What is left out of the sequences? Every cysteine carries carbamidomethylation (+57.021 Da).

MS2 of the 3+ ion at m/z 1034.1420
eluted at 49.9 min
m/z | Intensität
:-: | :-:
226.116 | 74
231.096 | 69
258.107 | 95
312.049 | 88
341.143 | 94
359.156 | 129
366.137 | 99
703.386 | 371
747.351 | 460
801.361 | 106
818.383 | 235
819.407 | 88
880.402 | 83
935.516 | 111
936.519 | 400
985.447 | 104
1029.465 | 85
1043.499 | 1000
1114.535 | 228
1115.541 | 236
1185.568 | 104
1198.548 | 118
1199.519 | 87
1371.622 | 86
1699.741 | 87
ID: AGETPSEEKKGEGDAATEQAAPQAPASSEEK
Conf.: possible
Matched peaks: {"1043.50": "y10", "747.35": "y7", "1115.54": "b11+i", "818.38": "y8", "1114.54": "b11", "359.16": "b4", "801.36": "y8-NH3", "1185.57": "y12", "985.45": "b20-NH3(2+)", "258.11": "b3", "341.14": "b4-H2O", "1371.62": "y27(2+)", "1029.47": "b21(2+)", "226.12": "int. PQ", "231.10": "int. ET"}

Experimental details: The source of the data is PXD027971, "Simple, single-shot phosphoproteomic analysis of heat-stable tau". The study's record names Macaca mulatta and Rattus norvegicus. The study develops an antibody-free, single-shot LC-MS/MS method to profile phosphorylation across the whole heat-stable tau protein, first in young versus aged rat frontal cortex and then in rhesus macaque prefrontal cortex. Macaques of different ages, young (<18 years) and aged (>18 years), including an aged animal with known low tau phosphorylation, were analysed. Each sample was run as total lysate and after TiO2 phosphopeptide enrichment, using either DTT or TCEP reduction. Conditions of this sample: material: dorsolateral prefrontal cortex; time: 19.5 years of age; age group: aged, low tau phosphorylation; extract: heat-stable fraction, TiO2 phosphopeptide enrichment. The digestion used trypsin. MS instrument: Q Exactive.